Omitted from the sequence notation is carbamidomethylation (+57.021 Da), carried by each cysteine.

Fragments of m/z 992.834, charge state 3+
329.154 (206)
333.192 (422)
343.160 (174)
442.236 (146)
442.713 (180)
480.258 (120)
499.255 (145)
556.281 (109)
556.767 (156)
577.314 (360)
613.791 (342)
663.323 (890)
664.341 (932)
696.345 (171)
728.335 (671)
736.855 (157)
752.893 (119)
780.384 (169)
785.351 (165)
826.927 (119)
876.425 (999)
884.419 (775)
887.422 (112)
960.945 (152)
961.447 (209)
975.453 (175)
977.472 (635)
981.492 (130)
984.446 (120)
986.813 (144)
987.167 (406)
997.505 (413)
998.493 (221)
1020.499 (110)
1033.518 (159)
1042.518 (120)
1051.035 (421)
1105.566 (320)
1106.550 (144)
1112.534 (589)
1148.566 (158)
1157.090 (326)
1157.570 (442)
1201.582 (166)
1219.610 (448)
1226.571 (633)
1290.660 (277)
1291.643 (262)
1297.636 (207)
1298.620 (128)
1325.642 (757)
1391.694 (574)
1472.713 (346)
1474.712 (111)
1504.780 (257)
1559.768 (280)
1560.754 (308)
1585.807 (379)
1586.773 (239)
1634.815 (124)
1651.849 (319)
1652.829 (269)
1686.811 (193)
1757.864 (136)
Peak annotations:
mz,ion
333.192,y2
480.258,y3
577.314,y4
664.341,y5
876.425,y7
977.472,y8
1105.566,y9
1219.610,y10
1290.660,y11
1391.694,y12
696.345,y12++
1504.780,y13
752.893,y13++
1651.849,y14
329.154,b3
442.236,b4
556.281,b5
728.335,b7
785.351,b8
884.419,b9
442.713,b9++
997.505,b10
499.255,b10++
1112.534,b11
556.767,b11++
1226.571,b12
613.791,b12++
1325.642,b13
663.323,b13++
1472.713,b14
736.855,b14++
1585.807,b15
1757.864,b17
1051.035,b20++
1157.090,b22++
1201.582,y10-H2O
1634.815,y14-NH3
981.492,y17-H2O++
1042.518,b20-NH3++
1148.566,b22-NH3++
986.813,precursor-H2O+++
987.167,precursor-NH3+++
343.160,int(DIN)
ID: RGDINGDGVIDNVFLTANKTPDSPFWK (99%)
Calculated mass: 2975.4777 Da
Share of listed intensity explained: 79%
Cleavages seen: 21 of 26
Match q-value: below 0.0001
Protein match: Inner spore coat protein (BATR1942_18400, A0ABM5M311)
Protein's organism: Bacillus atrophaeus
Neutral mass: 2975.480 Da
Order not shown by the fragments: R1-D3, G6-D7, P21-D22, W26-K27

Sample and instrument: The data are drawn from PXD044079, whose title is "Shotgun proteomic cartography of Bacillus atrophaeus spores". The sample analysed here came from Bacillus atrophaeus ATCC 9372. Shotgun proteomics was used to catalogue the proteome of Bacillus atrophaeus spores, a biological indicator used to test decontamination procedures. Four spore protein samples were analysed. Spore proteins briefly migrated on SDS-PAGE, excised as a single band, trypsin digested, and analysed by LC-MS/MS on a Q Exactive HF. The digest was prepared with trypsin. What were the spectra measured on? Q Exactive HF.